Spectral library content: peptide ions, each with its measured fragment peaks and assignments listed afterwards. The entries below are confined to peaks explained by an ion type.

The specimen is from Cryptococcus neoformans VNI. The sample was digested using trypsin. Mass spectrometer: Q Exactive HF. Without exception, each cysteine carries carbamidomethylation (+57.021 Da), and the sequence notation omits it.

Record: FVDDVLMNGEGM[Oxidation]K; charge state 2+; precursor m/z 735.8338
895.397|62 "y8" / 782.315|95 "y7" / 718.318|28 "y7-CH4SO" / 689.349|35 "b6" / 651.275|99 "y6" / 587.276|21 "y6-CH4SO" / 576.265|128 "b5" / 558.254|20 "b5-H2O" /
548.270|101 "a5" / 537.233|84 "y5" / 480.213|23 "y4" / 477.197|283 "b4" / 459.185|33 "b4-H2O" / 443.214|39 "internal DDVL" / 429.197|40 "internal VDDV" / 362.170|136 "b3" /
351.168|77 "y3" / 330.129|145 "internal VDD" / 247.143|489 "b2" / 219.149|999 "a2" / 215.102|23 "internal VD" / 147.113|91 "y1" / 130.086|25 "y1-NH3" / 129.102|31 "y1-H2O" /
120.081|456 "Imm-F" / 86.097|110 "Imm-L/I" / 72.081|192 "Imm-V"
Match confidence: 99%

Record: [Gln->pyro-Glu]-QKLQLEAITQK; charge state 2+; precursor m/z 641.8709
802.464|258 "y7" / 794.435|70 "b7" / 723.402|102 "b6" / 689.381|356 "y6" / 633.359|206 "precursor-NH3++" / 594.358|197 "b5" / 560.339|390 "y5" / 489.302|147 "y4" /
481.276|294 "b4" / 464.249|204 "b4-NH3" / 376.218|650 "y3" / 353.217|550 "b3" / 335.207|237 "b3-H2O" / 275.171|193 "y2" / 258.144|140 "y2-NH3" / 242.149|379 "internal LQ" /
240.134|633 "b2" / 230.113|71 "internal TQ" / 222.123|103 "b2-H2O" / 147.113|464 "y1" / 130.086|115 "y1-NH3" / 129.102|509 "y1-H2O" / 101.071|120 "Imm-Q" / 86.097|999 "Imm-L/I" /
84.081|129 "Imm-K-NH3"
Match confidence: 99%

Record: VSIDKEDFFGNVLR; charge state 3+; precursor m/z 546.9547
705.401|56 "y6" / 670.837|46 "y11++ iso1" / 670.334|39 "y11++" / 558.336|179 "y5" / 501.314|52 "y4" / 288.202|52 "y2" / 244.129|88 "internal DK" / 201.123|83 "internal SI" /
187.107|204 "b2" / 175.119|93 "y1" / 173.128|120 "internal SI-CO" / 159.113|189 "a2" / 120.081|366 "Imm-F" / 86.097|744 "Imm-L/I" / 84.081|44 "Imm-K-NH3" / 84.045|40 "Imm-E-H2O" /
72.081|999 "Imm-V"
Match confidence: 99%

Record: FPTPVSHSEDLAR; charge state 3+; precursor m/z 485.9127
690.341|109 "y6" / 654.831|109 "y12++" / 645.824|26 "y12-H2O++" / 606.304|331 "y11++" / 603.309|55 "y5" / 597.299|61 "y11-H2O++" / 555.780|821 "y10++" / 546.775|75 "y10-H2O++" /
507.254|71 "y9++" / 474.267|62 "y4" / 457.719|106 "y8++" / 436.889|163 "y12+++" / 414.204|48 "y7++" / 370.856|84 "y10+++" / 359.240|100 "y3" / 346.176|127 "b3" /
298.176|31 "internal TPV" / 284.160|27 "internal PVS" / 245.128|277 "b2" / 217.134|308 "a2" / 199.108|431 "internal PT" / 197.129|68 "internal PV" / 181.097|39 "internal PT-H2O" / 175.119|57 "y1" /
171.113|313 "internal PT-CO" / 169.134|87 "internal PV-CO" / 120.081|999 "Imm-F" / 110.072|78 "Imm-H" / 86.097|40 "Imm-L/I" / 84.045|159 "Imm-E-H2O" / 74.061|59 "Imm-T" / 72.081|97 "Imm-V" /
70.066|876 "Imm-P"
Match confidence: 99%

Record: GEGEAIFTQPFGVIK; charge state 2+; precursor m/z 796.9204
1036.573|100 "y9" / 889.513|103 "y8" / 660.407|559 "y6" / 557.257|407 "b6" / 539.247|263 "b6-H2O" / 529.261|354 "a6" / 444.171|473 "b5" / 426.160|224 "b5-H2O" /
416.285|199 "y4" / 416.177|140 "a5" / 373.134|312 "b4" / 371.191|225 "internal GEAI" / 355.124|173 "b4-H2O" / 345.140|135 "a4" / 260.196|350 "y2" / 258.108|519 "internal GEA" /
244.093|317 "b3" / 213.160|102 "internal VI" / 187.071|757 "b2" / 185.165|135 "internal VI-CO" / 185.128|120 "internal AI" / 159.076|171 "a2" / 157.134|137 "internal AI-CO" / 147.113|315 "y1" /
129.102|210 "y1-H2O" / 120.081|190 "Imm-F" / 101.071|158 "Imm-Q" / 86.097|999 "Imm-L/I" / 84.045|101 "Imm-E-H2O" / 72.081|396 "Imm-V" / 70.066|294 "Imm-P"
Match confidence: 99%